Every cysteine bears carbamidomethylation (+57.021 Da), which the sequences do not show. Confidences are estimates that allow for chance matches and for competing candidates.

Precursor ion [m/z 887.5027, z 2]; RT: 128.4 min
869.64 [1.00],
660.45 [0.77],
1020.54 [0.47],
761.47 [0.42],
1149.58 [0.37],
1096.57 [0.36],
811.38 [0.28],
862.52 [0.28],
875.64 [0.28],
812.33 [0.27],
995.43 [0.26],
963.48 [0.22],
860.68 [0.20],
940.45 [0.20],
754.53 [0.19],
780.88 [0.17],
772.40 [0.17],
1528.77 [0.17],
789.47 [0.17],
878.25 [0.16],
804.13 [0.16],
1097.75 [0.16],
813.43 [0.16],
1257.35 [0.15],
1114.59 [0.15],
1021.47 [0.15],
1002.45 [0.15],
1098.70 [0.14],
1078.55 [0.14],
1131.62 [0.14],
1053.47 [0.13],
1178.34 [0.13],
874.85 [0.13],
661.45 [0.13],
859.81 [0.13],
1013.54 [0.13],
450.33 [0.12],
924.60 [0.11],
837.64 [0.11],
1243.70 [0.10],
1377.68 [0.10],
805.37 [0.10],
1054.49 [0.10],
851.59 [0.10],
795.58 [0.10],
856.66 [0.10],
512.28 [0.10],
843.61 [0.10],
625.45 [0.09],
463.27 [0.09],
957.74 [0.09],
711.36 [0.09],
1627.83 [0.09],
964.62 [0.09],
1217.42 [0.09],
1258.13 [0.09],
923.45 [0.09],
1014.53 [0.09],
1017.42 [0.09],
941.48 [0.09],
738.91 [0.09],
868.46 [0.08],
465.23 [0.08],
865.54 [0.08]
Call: ALIVDIEGTTTPIGFVK
Confidence: 0.99
PTMs: none
Theoretical neutral mass: 1772.9924 Da
Intensity explained: 49%
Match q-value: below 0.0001
Fragment ions: 450.33 (y4), 512.28 (b5), 625.45 (b6), 660.45 (y6), 661.45 (y6 isotope), 738.91 (y14(2+)), 754.53 (b7), 761.47 (y7), 795.58 (y15(2+)), 811.38 (b8), 862.52 (y8), 963.48 (y9), 964.62 (y9 isotope), 995.43 (b10-H2O), 1013.54 (b10), 1014.53 (b10 isotope), 1020.54 (y10), 1021.47 (y10 isotope), 1096.57 (b11-H2O), 1097.75 (b11-H2O isotope), 1114.59 (b11), 1131.62 (y11-H2O), 1149.58 (y11), 1377.68 (y13), 1528.77 (b15), 1627.83 (b16)

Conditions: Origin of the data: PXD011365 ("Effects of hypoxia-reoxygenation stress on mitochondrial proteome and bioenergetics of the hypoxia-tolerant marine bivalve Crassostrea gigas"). The biological material was derived from Magallana gigas. Experimental condition: material: gill mitochondria; extract: phosphoprotein-enriched mitochondrial proteins. Proteins were digested with trypsin. The peptide ions were fragmented by CID. Fragments were measured at unit resolution, so match them within 0.5 m/z.